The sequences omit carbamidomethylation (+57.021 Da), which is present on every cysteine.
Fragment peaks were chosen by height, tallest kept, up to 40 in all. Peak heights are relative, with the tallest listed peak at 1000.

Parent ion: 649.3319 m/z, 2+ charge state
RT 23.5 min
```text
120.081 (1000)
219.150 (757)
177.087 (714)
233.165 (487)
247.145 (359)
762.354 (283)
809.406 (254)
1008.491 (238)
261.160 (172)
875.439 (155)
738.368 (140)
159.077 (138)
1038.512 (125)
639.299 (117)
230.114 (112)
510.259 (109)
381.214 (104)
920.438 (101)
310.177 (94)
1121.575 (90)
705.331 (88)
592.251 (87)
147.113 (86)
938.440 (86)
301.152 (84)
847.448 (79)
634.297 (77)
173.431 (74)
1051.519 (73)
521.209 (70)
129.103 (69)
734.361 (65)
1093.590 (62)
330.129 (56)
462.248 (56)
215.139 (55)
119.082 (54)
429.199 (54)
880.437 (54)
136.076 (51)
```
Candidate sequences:
1. FVIGGPHGDAGLTG	0.85
PTMs: none | Calculated mass: 1296.6463 Da | Mass error: +2.3 ppm | Intensity explained: 51% | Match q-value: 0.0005 | Cleavage: one end was not made by the enzyme
Fragment ions: 120.081 immonium F | 159.077 y2-H2O | 177.087 y2 | 215.139 internal-LT | 219.150 a2 | 247.145 b2 | 880.437 b9 | 938.440 y11 | 1008.491 b11 | 1051.519 y12 | 1121.575 b12

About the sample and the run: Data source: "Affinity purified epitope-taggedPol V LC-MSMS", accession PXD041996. The sample was taken from Arabidopsis thaliana. The sample: strain: T87 cell line; material: cultured cells; genotype: stably expressing 3xFLAG-10xHis-NRPE1 and GFP; extract: anti-FLAG affinity purified Pol V complex; medium: JPL3 medium. Digestion was done with trypsin. Spectra from Q Exactive, fragmentation method HCD.